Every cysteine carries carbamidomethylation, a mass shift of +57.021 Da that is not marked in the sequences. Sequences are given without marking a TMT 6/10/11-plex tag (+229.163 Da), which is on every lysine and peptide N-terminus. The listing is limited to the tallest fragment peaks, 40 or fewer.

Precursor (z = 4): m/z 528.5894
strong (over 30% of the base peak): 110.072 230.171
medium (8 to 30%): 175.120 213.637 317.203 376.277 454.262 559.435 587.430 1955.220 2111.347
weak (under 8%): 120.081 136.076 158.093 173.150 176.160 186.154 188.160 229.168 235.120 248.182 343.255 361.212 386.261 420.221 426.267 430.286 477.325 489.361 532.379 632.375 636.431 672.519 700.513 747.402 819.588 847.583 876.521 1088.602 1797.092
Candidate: KLFGTSGQKTK, probability 99%
Mods: only the fixed ones
Molecular formula: C85[13C]16H171N19[15N]4O24
Precursor error: -0.0 ppm
Share of listed intensity explained: 42%
Bonds covered: 5 of 10
Protein: Epidermal growth factor receptor (EGFR, P00533)
Neutral mass: 2110.328 Da
Assigned peaks: y1 (376.277), y2 (477.325), b1 (587.430), b2 (700.513), b3 (847.583), a1 (559.435), a2 (672.519), a3 (819.588), prec (2111.347), F immonium (120.081), cleaved tag (230.171)

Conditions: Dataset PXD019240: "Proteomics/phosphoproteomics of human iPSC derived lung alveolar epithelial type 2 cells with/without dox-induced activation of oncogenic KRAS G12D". The analysed material came from Homo sapiens. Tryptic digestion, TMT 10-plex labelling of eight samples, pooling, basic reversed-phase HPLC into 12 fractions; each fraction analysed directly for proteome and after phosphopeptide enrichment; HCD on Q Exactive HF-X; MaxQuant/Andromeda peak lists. Conditions of this sample: strain: iPSC line with NKX2-1 GFP and SFTPC tdTomato reporters; material: iPSC-derived alveolar epithelial type 2 cells; genotype: doxycycline-inducible KRAS G12D in AAVS1; extract: whole proteome; tmt mix: doxycycline vs vehicle. Proteins were digested with trypsin. Spectra were acquired on Q Exactive HF-X. Note that fragments of known charge are reported as if singly charged.